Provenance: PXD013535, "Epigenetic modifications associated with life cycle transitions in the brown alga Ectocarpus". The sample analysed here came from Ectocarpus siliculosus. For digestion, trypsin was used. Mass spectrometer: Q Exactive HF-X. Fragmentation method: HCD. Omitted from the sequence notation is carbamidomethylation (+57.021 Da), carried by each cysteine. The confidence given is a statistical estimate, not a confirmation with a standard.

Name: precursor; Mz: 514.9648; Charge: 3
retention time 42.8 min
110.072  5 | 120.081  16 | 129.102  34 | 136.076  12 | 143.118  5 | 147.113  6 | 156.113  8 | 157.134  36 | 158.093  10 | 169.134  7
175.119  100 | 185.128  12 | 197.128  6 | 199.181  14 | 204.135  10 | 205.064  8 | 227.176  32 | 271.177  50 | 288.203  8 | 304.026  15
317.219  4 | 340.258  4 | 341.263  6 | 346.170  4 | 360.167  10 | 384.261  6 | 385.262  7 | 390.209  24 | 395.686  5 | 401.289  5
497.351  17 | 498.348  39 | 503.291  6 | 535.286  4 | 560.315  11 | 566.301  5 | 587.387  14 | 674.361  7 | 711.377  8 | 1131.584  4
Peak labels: 175.119 y1 | 390.209 y3 | 503.291 y4 | 560.315 y5 | 674.361 y6 | 1131.584 y10 | 566.301 y10^2+ | 185.128 b2 | 158.093 y1-17 | 157.134 a2 | 120.081 immonium F
Shortlist:
1) AIVKPVFNNGISQR, 0.99
PTMs: none
Bond coverage: 7 of 13
Protein's organism: Ectocarpus siliculosus
Precursor neutral mass: 1541.873 Da